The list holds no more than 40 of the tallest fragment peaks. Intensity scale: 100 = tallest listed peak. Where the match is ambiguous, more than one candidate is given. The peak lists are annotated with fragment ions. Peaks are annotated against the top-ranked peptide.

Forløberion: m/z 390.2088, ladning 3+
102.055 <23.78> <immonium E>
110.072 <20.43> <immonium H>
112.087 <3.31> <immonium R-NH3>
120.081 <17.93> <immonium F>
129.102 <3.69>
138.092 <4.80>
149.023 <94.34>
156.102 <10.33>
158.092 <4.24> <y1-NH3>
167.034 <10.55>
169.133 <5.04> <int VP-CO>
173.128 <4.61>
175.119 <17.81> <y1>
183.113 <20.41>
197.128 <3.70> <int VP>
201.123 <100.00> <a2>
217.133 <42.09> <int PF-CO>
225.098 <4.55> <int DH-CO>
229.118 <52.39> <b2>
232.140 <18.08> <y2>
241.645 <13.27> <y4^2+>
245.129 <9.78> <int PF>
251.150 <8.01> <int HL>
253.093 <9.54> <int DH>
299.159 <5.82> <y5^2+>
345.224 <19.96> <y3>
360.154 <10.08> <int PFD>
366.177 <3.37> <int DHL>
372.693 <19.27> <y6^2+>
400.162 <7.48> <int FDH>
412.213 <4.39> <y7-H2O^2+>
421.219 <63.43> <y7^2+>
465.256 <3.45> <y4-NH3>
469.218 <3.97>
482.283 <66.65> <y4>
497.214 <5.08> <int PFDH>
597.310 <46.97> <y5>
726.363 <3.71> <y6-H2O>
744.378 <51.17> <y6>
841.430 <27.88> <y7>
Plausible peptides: {"VEVPFDHLGR": "99%"}
Formula: C53H81N15O15
Calculated mass: 1167.6037 Da
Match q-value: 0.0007
Taxon: Synechococcus elongatus
Specificity: one end was not made by the enzyme

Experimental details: The sample comes from Synechococcus elongatus PCC 7942 = FACHB-805. Experimental condition: strain: PCC 7942; material: isolated thylakoid membranes; genotype: wild type; medium: BG11; treatment: growth light (40 µmol photons m-2 s-1); time: 14 days. The protease used was trypsin. Instrument: Q Exactive.